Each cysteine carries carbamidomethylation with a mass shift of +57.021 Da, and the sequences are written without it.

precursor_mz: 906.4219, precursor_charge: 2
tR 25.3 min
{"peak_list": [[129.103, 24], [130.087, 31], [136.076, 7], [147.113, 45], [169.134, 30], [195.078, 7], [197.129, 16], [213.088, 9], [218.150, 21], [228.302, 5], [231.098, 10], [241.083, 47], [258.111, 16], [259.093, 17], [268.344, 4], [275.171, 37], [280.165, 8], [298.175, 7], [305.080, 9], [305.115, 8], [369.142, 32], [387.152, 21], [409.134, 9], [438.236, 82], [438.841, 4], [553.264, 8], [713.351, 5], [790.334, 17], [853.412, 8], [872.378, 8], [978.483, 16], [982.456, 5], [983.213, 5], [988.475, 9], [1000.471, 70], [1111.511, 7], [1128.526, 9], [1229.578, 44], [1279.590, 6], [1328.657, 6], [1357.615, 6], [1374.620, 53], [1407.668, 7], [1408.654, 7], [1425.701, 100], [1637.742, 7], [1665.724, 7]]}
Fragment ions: 129.103 y1-H2O+; 130.087 y1-NH3+; 136.076 Imm-Y; 147.113 y1+; 169.134 internal-PV-CO; 197.129 internal-PV; 218.150 y2+; 231.098 a2+; 241.083 b2-H2O+; 258.111 internal-EQ; 259.093 b2+; 275.171 y3+; 280.165 internal-PVT-H2O; 298.175 internal-PVT; 369.142 b3-H2O+; 387.152 b3+; 438.236 y4+; 713.351 y13++; 790.334 y7+; 982.456 y9-H2O+; 1000.471 y9+; 1111.511 y10-NH3+; 1128.526 y10+; 1229.578 y11+; 1328.657 y12+; 1374.620 b12+; 1425.701 y13+
Ranked matches:
  EEQPVTQPISQDYGAK plus a sodium ion in place of a proton (+21.982 Da), site not determined, 90%
Protein match: 40S ribosomal protein S3 (SMACR_01921, A0A8S8ZF38) | Residues: 218-233 | Protein's organism: Sordaria macrospora | Precursor neutral mass: 1810.829 Da

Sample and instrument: The material is from Sordaria macrospora. The protein sample was treated with trypsin for digestion. The measurements used Q Exactive HF as the mass spectrometer and HCD for fragmentation.